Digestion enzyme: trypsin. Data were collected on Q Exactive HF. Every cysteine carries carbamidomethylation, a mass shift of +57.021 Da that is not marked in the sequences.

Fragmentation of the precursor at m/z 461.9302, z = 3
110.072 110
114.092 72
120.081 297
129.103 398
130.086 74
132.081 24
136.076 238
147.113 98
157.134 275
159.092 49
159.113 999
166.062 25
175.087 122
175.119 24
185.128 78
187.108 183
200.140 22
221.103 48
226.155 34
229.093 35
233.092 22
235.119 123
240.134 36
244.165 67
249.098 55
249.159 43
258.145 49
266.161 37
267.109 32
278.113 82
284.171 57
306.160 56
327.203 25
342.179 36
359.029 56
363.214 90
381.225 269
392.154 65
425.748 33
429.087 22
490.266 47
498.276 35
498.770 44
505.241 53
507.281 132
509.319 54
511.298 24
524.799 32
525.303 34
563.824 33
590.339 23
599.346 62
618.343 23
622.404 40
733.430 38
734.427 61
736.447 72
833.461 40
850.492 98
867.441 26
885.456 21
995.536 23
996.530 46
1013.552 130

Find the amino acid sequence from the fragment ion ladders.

The precursor's neutral mass is 1382.769 Da, given m/z 461.9302 and charge 3+.

y ions, from the C-terminus, starting at water plus a proton (19.018):
y1 147.113: +128.095 = K
y2 284.171: +137.058 = H
y3 381.225: +97.054 = P
y4 509.319: +128.094 = K
y5 622.404: +113.085 = L/I
y6 736.447: +114.043 = N
y7 850.492: +114.045 = N
y8 1013.552: +163.060 = Y
Delta mass, final y ion to intact peptide (MH+): 370.22 = residues not identified by this step

From a start of one proton (1.007), the b ions read from the N-terminal end:
b2 187.108: +186.101 = a gap that could be S + V
b3 258.145: +71.037 = A

The complement of y 1013.552 lies 113.09 from b 258.145: L/I

Putting the steps together: <186.101>ALYNNLKPHK. This is not a full sequence. L stands for leucine or isoleucine, which have the same mass.

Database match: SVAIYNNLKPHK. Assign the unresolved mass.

186.101: SV, 186.100 by calculation
Calculated mass 1382.767 Da; observed 1382.769 Da.

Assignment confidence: secure, 99%
Annotation:
159.11 a2
129.10 y1-H2O
157.13 internal-AI-CO
381.23 y3
136.08 imm(Y)
187.11 b2
507.28 y8^2+
1013.55 y8
235.12 internal-PH
110.07 imm(H)
147.11 y1
850.49 y7
363.21 y3-H2O
278.11 internal-YN
185.13 internal-AI
130.09 y1-NH3
736.45 y6
392.15 internal-YNN
599.35 y10^2+
284.17 y2
509.32 y4
505.24 internal-IYNN
258.15 b3
996.53 y8-NH3
498.77 y8-NH3^2+
622.40 y5
833.46 y7-NH3
266.16 y2-H2O
342.18 internal-NNL
240.13 b3-H2O
229.09 internal-NN
226.16 internal-KP
563.82 y9^2+
425.75 y7^2+